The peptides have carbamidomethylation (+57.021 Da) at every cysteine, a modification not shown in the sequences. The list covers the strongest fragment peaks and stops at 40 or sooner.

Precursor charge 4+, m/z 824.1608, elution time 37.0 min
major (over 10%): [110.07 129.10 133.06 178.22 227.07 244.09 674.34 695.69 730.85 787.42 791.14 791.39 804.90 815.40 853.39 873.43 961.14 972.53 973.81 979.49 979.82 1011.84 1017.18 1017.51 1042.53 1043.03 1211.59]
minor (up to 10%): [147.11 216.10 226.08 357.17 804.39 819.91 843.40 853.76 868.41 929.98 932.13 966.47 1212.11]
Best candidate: DQLGSSFHSHLPELHMFQTEGKIGNQVEK
Assignment confidence: moderate, 70%
Also possible: DQLGSSFHSHLPELHMFQTQGKIGNQVEK picked at isotope +1 - very low, 20%
Different peptides fit this precursor.
Ion assignments under the best match:
147.11  y1
674.34  y6
787.42  y7
972.53  y9
804.90  y14^2
873.43  y15^2
929.98  y16^2
1043.03  y18^2
695.69  y18^3
1211.59  y21^2
853.76  y22^3
979.82  y26^3
1017.51  y27^3
244.09  b2
357.17  b3
843.40  b15^2
973.81  b26^3
129.10  y1-H2O
730.85  y13-NH3^2
226.08  b2-H2O
227.07  b2-NH3
216.10  a2
819.91  precursor-NH3^4
110.07  imm(H)
1212.11  y21^2 13C

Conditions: Conditions of this sample: run type: standard; material: synthetic tryptic peptide pool. Fragmentation: HCD; instrument: Orbitrap Fusion ETD. Sample: chemically synthesised peptides.